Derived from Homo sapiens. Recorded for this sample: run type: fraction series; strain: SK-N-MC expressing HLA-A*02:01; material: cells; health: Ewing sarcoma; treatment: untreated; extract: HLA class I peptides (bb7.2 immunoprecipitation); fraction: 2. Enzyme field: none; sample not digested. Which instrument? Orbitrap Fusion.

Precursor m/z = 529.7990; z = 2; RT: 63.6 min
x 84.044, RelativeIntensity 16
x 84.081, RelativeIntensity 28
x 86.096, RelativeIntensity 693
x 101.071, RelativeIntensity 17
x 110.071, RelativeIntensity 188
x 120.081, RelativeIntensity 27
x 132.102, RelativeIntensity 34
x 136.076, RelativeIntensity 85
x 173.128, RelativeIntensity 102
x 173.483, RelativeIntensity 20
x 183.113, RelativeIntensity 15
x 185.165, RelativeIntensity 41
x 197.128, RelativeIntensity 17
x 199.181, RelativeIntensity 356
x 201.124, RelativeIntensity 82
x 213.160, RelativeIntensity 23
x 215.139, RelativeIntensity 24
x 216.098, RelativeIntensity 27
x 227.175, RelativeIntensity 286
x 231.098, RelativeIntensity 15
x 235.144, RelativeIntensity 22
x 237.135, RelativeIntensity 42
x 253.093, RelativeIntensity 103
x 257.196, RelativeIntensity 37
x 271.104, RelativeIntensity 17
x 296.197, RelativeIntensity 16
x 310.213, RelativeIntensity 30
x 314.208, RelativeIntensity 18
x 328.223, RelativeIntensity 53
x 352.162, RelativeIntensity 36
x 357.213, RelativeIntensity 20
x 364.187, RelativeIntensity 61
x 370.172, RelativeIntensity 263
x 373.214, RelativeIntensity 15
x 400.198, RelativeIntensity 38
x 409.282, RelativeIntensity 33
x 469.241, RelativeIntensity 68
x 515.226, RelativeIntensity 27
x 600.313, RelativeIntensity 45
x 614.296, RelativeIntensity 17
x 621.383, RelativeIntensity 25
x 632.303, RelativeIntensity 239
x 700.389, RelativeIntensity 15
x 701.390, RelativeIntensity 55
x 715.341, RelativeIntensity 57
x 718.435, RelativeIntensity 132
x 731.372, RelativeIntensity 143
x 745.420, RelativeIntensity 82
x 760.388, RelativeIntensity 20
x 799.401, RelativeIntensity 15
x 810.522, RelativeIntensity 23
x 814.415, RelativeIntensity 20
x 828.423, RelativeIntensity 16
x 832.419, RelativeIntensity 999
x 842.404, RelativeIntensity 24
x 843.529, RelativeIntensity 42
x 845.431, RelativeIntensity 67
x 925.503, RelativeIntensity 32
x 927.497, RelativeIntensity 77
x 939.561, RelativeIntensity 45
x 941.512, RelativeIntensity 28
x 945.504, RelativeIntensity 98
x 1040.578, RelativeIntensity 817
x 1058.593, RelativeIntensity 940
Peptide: ILTVYVHDV
Reliability: 0.99
Alternatives: n/a
Calculated mass: 1057.5808 Da | Error: +2.5 ppm | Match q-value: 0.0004 | From protein: Protocadherin Fat 4 (FAT4, Q6V0I7) | Neutral mass: 1057.583 Da | Order not shown by the fragments: H7-D8
Annotation: {"y3": 370.172, "y4": 469.241, "y5": 632.303, "y6": 731.372, "y7": 832.419, "y8": 945.504, "b2": 227.175, "b3": 328.223, "b8": 941.512, "y3-H2O": 352.162, "y5-H2O": 614.296, "y7-H2O": 814.415, "y8-H2O": 927.497, "b3-H2O": 310.213, "b4-H2O": 409.282, "a2": 199.181, "precursor": 1058.593, "internal TV-CO": 173.128, "internal TV-H2O": 183.113, "internal LT-H2O": 197.128, "internal TV": 201.124, "internal LT": 215.139, "internal VH": 237.135, "internal HD": 253.093, "internal LTV-H2O": 296.197, "internal LTV": 314.208, "internal TVY": 364.187, "internal YVH": 400.198, "internal YVHD": 515.226, "immonium L/I": 86.096, "immonium H": 110.071, "immonium Y": 136.076}